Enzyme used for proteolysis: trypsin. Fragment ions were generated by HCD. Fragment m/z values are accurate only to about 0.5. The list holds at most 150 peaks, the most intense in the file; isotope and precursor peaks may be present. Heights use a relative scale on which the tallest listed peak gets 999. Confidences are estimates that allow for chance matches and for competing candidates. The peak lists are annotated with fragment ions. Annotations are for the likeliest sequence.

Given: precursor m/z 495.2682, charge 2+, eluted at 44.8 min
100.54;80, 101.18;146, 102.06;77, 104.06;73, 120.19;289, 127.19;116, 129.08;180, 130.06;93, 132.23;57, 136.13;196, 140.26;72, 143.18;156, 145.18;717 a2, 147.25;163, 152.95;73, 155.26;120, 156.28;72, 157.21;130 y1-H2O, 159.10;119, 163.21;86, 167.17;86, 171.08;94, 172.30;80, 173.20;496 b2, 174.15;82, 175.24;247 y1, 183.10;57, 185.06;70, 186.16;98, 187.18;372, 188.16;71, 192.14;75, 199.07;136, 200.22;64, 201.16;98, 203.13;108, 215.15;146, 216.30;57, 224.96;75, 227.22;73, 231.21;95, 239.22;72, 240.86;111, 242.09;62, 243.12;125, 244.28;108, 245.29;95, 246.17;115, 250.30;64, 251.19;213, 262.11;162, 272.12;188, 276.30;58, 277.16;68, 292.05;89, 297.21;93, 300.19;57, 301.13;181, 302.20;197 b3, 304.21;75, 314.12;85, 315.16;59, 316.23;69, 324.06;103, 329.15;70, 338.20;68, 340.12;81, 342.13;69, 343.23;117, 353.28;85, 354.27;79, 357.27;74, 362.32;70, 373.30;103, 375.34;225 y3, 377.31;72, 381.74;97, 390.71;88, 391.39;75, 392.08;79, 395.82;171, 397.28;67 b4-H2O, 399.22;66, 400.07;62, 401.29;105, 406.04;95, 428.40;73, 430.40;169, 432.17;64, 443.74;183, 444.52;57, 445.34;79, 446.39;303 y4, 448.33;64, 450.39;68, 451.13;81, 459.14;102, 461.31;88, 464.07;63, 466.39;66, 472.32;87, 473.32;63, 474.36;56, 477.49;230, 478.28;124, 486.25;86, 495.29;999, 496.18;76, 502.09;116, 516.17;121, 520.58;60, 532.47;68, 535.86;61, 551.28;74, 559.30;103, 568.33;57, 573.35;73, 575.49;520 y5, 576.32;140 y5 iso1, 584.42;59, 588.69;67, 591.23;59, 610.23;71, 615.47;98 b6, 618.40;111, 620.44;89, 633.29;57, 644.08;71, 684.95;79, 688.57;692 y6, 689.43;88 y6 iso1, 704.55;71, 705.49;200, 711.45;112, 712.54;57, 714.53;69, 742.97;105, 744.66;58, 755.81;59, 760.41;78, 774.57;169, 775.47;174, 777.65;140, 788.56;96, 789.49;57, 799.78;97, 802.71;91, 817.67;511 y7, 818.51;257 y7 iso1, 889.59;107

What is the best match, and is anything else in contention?
TAELEALSR (confidence 0.99)

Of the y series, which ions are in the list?
y1, y3, y4, y5, y6 and y7.